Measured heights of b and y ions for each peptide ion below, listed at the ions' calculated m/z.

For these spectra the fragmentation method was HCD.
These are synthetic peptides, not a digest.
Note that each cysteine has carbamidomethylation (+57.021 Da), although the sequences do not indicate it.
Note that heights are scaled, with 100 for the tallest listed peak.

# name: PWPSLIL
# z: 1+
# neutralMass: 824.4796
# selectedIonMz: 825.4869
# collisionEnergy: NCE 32
[245.186,6] "y2+"
[284.139,100] "b2+"
[358.270,3] "y3+"
[381.192,5] "b3+"
[468.224,16] "b4+"
[542.355,87] "y5+"
[581.308,20] "b5+"
[694.392,17] "b6+"
[728.434,16] "y6+"

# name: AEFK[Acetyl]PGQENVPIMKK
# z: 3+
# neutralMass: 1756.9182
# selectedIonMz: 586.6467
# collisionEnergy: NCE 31
[147.113,7] "y1+"
[201.087,21] "b2+"
[275.208,7] "y2+"
[308.696,9] "y5++"
[348.155,5] "b3+"
[406.248,9] "y3+"
[518.261,10] "b4+"
[519.332,3] "y4+"
[543.802,2] "y9++"
[572.313,4] "y10++"
[616.385,57] "y5+"
[620.840,100] "y11++"
[705.892,16] "y12++"
[715.453,5] "y6+"
[779.427,6] "y13++"
[800.394,2] "b7+"
[829.496,9] "y7+"
[843.948,2] "y14++"
[929.436,2] "b8+"
[958.539,7] "y8+"
[1043.479,3] "b9+"
[1143.619,7] "y10+"
[1240.672,27] "y11+"

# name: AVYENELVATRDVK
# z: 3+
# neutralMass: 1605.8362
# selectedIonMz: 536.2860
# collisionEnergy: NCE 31
[147.113,13] "y1+"
[171.113,25] "b2+"
[246.181,30] "y2+"
[334.176,2] "b3+"
[361.208,1] "y3+"
[394.735,1] "y7++"
[451.277,2] "y8++"
[515.798,2] "y9++"
[517.309,2] "y4+"
[572.820,25] "y10++"
[618.357,6] "y5+"
[637.341,25] "y11++"
[689.394,24] "y6+"
[718.873,100] "y12++"
[768.407,3] "y13++"
[788.462,21] "y7+"
[901.547,13] "y8+"
[1030.589,4] "y9+"
[1144.632,7] "y10+"
[1273.675,1] "y11+"

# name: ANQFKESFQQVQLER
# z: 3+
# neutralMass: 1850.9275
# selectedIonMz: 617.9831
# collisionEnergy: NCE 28
[175.119,22] "y1+"
[186.087,29] "b2+"
[304.162,15] "y2+"
[314.146,17] "b3+"
[322.690,5] "y5++"
[417.246,32] "y3+"
[461.214,7] "b4+"
[540.759,15] "b9++"
[545.304,100] "y4+"
[567.799,2] "y9++"
[604.788,17] "b10++"
[644.373,85] "y5+"
[654.323,5] "b11++"
[696.367,22] "y11++"
[718.352,7] "b6+"
[769.902,27] "y12++"
[772.431,66] "y6+"
[805.384,17] "b7+"
[833.931,24] "y13++"
[900.490,15] "y7+"
[952.452,15] "b8+"
[1080.511,7] "b9+"
[1134.590,7] "y9+"

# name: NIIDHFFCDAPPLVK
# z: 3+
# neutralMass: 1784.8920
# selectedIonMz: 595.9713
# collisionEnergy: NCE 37
[147.113,21] "y1+"
[228.134,21] "b2+"
[228.663,1] "y4++"
[246.181,23] "y2+"
[277.189,9] "y5++"
[341.218,2] "b3+"
[359.265,4] "y3+"
[456.318,34] "y4+"
[553.371,100] "y5+"
[593.304,5] "b5+"
[624.408,25] "y6+"
[665.834,7] "y11++"
[723.348,4] "y12++"
[739.435,11] "y7+"
[779.890,2] "y13++"
[887.441,1] "b7+"
[899.466,9] "y8+"
[1046.534,11] "y9+"
[1162.499,1] "b9+"
[1193.602,7] "y10+"

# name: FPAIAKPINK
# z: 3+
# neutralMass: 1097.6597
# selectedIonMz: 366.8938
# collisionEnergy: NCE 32
[147.113,16] "y1+"
[236.150,30] "y4++"
[245.128,12] "b2+"
[261.156,56] "y2+"
[300.197,3] "y5++"
[316.166,11] "b3+"
[335.716,5] "y6++"
[374.240,15] "y3+"
[392.258,12] "y7++"
[427.777,16] "y8++"
[429.250,2] "b4+"
[471.293,100] "y4+"
[476.303,8] "y9++"
[599.388,13] "y5+"
[670.425,30] "y6+"
[783.509,11] "y7+"
[854.546,9] "y8+"

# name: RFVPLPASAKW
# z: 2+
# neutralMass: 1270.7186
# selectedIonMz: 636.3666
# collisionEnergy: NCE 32
[205.097,8] "y1+"
[304.177,3] "b2+"
[307.195,2] "b5++"
[333.192,41] "y2+"
[355.721,14] "b6++"
[391.240,7] "b7++"
[403.245,24] "b3+"
[404.229,7] "y3+"
[434.756,3] "b8++"
[491.261,6] "y4+"
[500.298,2] "b4+"
[534.322,2] "b10++"
[562.298,2] "y5+"
[613.382,100] "b5+"
[659.351,14] "y6+"
[710.435,2] "b6+"
[781.472,27] "b7+"
[868.504,34] "b8+"
[869.488,12] "y8+"
[939.541,74] "b9+"
[1067.636,12] "b10+"

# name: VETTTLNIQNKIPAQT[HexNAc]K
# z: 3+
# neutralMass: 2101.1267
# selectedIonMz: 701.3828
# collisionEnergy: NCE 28
[147.113,2] "y1+"
[229.118,62] "b2+"
[330.166,9] "b3+"
[645.345,3] "b6+"
[729.402,1] "y11++"
[747.388,14] "y5+"
[759.388,1] "b7+"
[785.944,23] "y12++"
[836.467,100] "y13++"
[860.472,1] "y6+"
[872.472,3] "b8+"
[886.991,4] "y14++"
[937.515,11] "y15++"
[1002.036,2] "y16++"
[1355.753,6] "b12+"
[1671.928,3] "y13+"

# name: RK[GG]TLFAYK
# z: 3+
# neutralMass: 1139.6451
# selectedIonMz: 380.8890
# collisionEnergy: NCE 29
[147.113,63] "y1+"
[200.127,2] "b2++"
[250.651,3] "b3++"
[264.644,14] "y4++"
[307.193,3] "b4++"
[310.176,93] "y2+"
[381.213,83] "y3+"
[399.246,9] "b2+"
[500.294,19] "b3+"
[528.282,100] "y4+"
[613.378,20] "b4+"
[641.366,12] "y5+"
[760.446,3] "b5+"
[831.484,3] "b6+"

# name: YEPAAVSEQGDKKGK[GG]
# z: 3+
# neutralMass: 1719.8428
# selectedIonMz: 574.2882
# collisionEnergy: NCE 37
[261.156,33] "y1+"
[293.113,47] "b2+"
[318.177,31] "y2+"
[446.272,33] "y3+"
[502.262,12] "y8++"
[545.778,61] "y9++"
[574.367,54] "y4+"
[595.312,49] "y10++"
[630.831,71] "y11++"
[666.349,62] "y12++"
[689.394,24] "y5+"
[714.876,82] "y13++"
[746.416,50] "y6+"
[874.474,24] "y7+"
[1003.517,25] "y8+"
[1090.549,100] "y9+"
[1189.617,12] "y10+"
[1260.654,11] "y11+"

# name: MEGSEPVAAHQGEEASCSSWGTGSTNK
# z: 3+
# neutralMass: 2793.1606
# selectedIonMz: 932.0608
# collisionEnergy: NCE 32
[147.113,8] "y1+"
[261.090,100] "b2+"
[261.156,22] "y2+"
[318.112,41] "b3+"
[362.203,22] "y3+"
[405.144,20] "b4+"
[449.235,13] "y4+"
[506.257,32] "y5+"
[534.186,16] "b5+"
[607.305,25] "y6+"
[664.326,83] "y7+"
[801.345,4] "b8+"
[850.405,45] "y8+"
[937.437,34] "y9+"
[961.900,32] "y18++"
[997.419,13] "y19++"
[1009.441,5] "b10+"
[1024.469,50] "y10+"
[1032.937,21] "y20++"
[1082.472,5] "y21++"
[1130.998,93] "y22++"
[1137.499,8] "b11+"
[1184.500,21] "y11+"
[1195.519,9] "y23++"
[1239.035,8] "y24++"
[1267.546,51] "y25++"
[1271.532,30] "y12+"
[1323.563,17] "b13+"
[1332.067,8] "y26++"
[1471.612,8] "y14+"
[1523.643,4] "b15+"
[1657.676,24] "y16+"
[1785.734,7] "y17+"
[1922.793,7] "y18+"

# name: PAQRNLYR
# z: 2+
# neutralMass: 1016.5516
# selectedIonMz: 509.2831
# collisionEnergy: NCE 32
[169.097,18] "b2+"
[175.119,100] "y1+"
[297.156,7] "b3+"
[338.182,8] "y2+"
[340.696,12] "b6++"
[422.227,6] "b7++"
[453.257,12] "b4+"
[460.757,16] "y7++"
[565.309,11] "y4+"
[680.384,16] "b6+"
[843.447,52] "b7+"

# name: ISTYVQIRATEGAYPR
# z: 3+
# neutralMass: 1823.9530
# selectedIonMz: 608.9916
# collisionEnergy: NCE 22
[201.123,24] "b2+"
[510.765,8] "y9++"
[563.294,6] "y5+"
[564.303,5] "b5+"
[567.319,11] "b10++"
[631.336,29] "y11++"
[631.841,15] "b11++"
[680.870,40] "y12++"
[692.336,5] "y6+"
[762.402,39] "y13++"
[812.926,100] "y14++"
[856.442,73] "y15++"
[864.421,3] "y8+"